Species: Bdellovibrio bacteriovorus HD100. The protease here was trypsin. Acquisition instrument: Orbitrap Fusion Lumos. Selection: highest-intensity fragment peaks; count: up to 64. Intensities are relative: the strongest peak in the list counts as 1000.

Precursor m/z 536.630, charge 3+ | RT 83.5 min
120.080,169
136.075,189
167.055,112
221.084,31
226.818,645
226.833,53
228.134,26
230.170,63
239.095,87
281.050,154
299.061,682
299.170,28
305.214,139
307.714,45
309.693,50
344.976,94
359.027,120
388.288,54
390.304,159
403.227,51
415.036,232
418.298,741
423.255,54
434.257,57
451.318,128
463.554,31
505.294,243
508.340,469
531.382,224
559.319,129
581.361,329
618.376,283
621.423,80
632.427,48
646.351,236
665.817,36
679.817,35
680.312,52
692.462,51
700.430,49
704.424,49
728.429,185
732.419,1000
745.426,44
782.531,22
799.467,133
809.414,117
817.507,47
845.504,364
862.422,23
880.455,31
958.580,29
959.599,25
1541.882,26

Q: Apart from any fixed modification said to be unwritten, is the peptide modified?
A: Yes. Modification list: a TMTpro tag on the N-terminus.

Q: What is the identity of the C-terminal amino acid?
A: R, arginine.

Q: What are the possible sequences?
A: [+304.2071]-LYFAYSGVLDR (99%)

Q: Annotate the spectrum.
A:
- imm(F), 120.080
- imm(Y), 136.075
- tag ion, 305.214
- a1, 390.304
- y3, 403.227
- b1, 418.298
- y5, 559.319
- b2, 581.361
- y6, 646.351
- a3, 700.430
- b3, 728.429
- b4, 799.467
- y7, 809.414
- y8, 880.455

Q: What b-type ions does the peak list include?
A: b1, b2, b3 and b4.

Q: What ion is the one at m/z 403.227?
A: The identity of the m/z 403.227 peak is y3: the last 3 residues (LDR), charge 1+.